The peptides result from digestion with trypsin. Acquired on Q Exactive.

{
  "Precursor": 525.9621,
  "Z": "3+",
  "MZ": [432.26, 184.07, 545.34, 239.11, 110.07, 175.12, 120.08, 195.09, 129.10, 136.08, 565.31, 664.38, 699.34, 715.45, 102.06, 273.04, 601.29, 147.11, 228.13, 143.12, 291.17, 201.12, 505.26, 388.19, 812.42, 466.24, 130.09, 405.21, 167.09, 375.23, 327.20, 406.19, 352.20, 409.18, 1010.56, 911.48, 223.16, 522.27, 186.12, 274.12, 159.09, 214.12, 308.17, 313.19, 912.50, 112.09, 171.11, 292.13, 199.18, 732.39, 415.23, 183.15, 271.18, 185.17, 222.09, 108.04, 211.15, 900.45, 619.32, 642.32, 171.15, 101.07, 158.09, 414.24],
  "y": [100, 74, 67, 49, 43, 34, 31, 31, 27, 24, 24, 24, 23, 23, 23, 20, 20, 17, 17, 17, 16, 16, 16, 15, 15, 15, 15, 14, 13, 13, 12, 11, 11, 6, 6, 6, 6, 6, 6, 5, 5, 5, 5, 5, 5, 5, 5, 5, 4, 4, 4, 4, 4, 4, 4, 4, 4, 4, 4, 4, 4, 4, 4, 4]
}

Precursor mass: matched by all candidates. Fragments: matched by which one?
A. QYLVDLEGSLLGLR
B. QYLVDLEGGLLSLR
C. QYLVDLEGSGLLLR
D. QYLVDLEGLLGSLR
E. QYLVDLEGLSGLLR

Option D. Totals of matched b and y ions: 6 for A, 7 for B, 6 for C, 9 for D and 7 for E.

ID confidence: secure
Ion assignments: 101.07 a1, 102.06 immonium E, 112.09 immonium R-NH3, 136.08 immonium Y, 158.09 y1-NH3, 175.12 y1, 271.18 y2-NH3, 274.12 b2-H2O, 292.13 b2, 375.23 y3, 388.19 b3-NH3, 405.21 b3, 414.24 y4-H2O, 415.23 y4-NH3, 432.26 y4, 545.34 y5, 601.29 b5-H2O, 619.32 b5, 715.45 y7, 732.39 b6, 900.45 b8-H2O